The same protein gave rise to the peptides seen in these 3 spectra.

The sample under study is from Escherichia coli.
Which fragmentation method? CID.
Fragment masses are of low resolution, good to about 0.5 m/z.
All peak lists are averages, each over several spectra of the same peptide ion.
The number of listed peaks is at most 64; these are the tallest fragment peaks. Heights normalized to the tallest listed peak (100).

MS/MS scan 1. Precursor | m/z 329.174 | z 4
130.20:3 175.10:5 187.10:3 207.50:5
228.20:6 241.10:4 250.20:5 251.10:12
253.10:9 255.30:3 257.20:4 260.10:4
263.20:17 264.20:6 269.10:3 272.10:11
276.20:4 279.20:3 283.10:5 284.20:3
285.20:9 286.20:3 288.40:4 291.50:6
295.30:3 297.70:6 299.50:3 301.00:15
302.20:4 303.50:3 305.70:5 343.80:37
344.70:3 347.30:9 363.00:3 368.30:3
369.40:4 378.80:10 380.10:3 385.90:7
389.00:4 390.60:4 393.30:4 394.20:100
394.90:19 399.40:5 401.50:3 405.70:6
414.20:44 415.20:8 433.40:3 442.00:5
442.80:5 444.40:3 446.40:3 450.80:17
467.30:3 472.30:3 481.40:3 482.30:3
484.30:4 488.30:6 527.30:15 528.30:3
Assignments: 175.10 y1, 276.20 y2, 484.30 y4, 343.80 y6^2, 394.20 y7^2, 263.20 y7^3, 450.80 y8^2, 301.00 y8^3, 228.20 b2, 285.20 b3, 414.20 b4, 527.30 b5, 415.20 b4 isotope, 528.30 b5 isotope
Plausible peptides:
  RAGEITAMAHTR (0.99)

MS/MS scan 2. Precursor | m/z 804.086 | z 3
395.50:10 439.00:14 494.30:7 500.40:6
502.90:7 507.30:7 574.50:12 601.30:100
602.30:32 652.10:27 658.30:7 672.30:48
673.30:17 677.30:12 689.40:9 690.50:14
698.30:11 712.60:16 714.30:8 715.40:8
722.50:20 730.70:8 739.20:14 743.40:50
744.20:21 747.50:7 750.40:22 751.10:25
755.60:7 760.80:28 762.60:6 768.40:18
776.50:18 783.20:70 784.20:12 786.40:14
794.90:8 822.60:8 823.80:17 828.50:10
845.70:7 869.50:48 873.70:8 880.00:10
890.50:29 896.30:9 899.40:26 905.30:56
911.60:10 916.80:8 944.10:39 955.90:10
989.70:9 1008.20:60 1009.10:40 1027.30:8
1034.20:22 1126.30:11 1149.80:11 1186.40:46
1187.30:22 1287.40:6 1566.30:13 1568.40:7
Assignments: 601.30 y5, 672.30 y6, 743.40 y7, 890.50 y8, 750.40 y15^2, 880.00 y17^2, 944.10 y18^2, 652.10 b6, 783.20 b7, 760.80 b15^2, 869.50 b17^2, 905.30 b18^2, 507.30 b5-17, 896.30 b18-18^2, 1008.20 b9 or y19^2, 602.30 y5 isotope, 784.20 b7 isotope
Plausible peptides:
  Q[Gln->pyro-Glu]ALVEQMQPGSAALIFAAPEVTR (0.99)

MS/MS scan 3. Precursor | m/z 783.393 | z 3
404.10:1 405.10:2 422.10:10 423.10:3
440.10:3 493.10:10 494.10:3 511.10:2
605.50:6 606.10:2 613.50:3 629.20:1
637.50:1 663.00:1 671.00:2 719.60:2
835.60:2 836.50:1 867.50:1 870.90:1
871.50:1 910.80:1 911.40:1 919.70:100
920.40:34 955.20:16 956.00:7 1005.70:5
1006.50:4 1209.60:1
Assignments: 605.50 y9^2, 835.60 y13^2, 919.70 y15^2, 613.50 y15^3, 955.20 y16^2, 1005.70 y17^2, 440.10 b4, 422.10 b4-18, 493.10 b5-18
Plausible peptides:
  Q[Gln->pyro-Glu]NLTAPATMIDWRPVVHEMR (0.99)

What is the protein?
Xaa-Pro aminopeptidase (pepP, P15034).

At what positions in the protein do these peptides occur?
QALVEQMQPGSAALIFAAPEVTR (14-36), QNLTAPATMIDWRPVVHEMR (155-174), RAGEITAMAHTR (187-198).

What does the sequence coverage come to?
In residues: 55 of 441, or 12%.